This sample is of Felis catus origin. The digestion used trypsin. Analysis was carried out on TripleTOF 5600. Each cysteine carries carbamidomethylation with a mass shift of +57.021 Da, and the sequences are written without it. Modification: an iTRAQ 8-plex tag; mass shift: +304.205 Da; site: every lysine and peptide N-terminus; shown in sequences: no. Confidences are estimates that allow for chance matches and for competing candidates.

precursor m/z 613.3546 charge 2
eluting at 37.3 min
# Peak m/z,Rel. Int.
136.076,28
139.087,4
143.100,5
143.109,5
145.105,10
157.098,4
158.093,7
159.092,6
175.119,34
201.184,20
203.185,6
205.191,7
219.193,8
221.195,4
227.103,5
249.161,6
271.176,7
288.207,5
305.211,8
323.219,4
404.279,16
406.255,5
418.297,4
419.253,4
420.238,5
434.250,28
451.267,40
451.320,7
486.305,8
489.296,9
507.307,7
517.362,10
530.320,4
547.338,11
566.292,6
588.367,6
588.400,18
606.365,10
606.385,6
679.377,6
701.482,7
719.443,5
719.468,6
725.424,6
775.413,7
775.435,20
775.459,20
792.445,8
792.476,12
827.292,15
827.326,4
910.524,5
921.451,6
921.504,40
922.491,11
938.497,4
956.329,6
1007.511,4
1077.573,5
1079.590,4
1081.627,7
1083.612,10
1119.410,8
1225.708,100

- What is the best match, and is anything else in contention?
  ELIDYLR [0.99]

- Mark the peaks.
  136.076 = imm. Y | 158.093 = y1-NH3 | 175.119 = y1 | 271.176 = y2-NH3 | 288.207 = y2 | 305.211 = cleaved tag | 406.255 = a1 | 434.250 = b1 | 451.267 = y3 | 547.338 = b2 | 566.292 = y4 | 679.377 = y5 | 775.435 = y6-NH3 | 775.459 = b4 | 792.476 = y6 | 910.524 = a5 | 938.497 = b5 | 1225.708 = prec

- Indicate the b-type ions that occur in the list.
  b1, b2, b4 and b5.

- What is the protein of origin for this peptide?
  Aminotransferase class I/classII large domain-containing protein (SPTLC2, A0ABI7ZT58), residues 395 to 401.

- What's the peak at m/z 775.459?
  What appears at m/z 775.459 is b4, namely the first 4 residues (ELID), charge 1+.

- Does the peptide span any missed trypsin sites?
  None.